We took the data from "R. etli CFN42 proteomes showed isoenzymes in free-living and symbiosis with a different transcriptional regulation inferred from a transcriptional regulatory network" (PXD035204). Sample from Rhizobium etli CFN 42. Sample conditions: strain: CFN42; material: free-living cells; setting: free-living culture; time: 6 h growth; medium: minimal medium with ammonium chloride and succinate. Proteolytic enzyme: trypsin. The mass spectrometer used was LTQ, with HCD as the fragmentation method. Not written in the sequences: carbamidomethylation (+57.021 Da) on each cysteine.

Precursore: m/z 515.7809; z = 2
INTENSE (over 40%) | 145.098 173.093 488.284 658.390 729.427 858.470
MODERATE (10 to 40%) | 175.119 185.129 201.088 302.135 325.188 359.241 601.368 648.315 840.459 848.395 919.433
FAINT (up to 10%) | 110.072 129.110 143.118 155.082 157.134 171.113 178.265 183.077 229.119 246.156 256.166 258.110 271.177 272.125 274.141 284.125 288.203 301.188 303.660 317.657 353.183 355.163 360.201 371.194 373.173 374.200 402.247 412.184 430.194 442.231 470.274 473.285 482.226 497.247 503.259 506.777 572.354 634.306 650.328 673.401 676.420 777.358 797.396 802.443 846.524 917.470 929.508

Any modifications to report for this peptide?
No modification to report.

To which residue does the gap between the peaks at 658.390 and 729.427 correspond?
It works out to 71.037, which fits alanine (A) (residue mass 71.037).

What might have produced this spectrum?
TAEAGIEALR
Assignment confidence: 0.99
Not ruled out: none close

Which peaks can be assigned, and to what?
143.12	int GI-CO
145.10	a2
155.08	b2-H2O
157.13	int AL-CO
171.11	int GI
173.09	b2
175.12	y1
183.08	int AE-H2O
185.13	int AL
201.09	int AE
258.11	int EAG
271.18	y2-NH3
272.13	int AEA
274.14	a3
284.13	b3-H2O
288.20	y2
301.19	y5 2+
302.14	b3
355.16	b4-H2O
359.24	y3
371.19	int EAGI
373.17	b4
412.18	b5-H2O
430.19	b5
470.27	y4-H2O
488.28	y4
506.78	parent-H2O 2+
601.37	y5
658.39	y6
729.43	y7
840.46	y8-H2O
858.47	y8
929.51	y9

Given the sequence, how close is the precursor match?
Theoretical m/z = 515.7800, thus error = +1.7 ppm.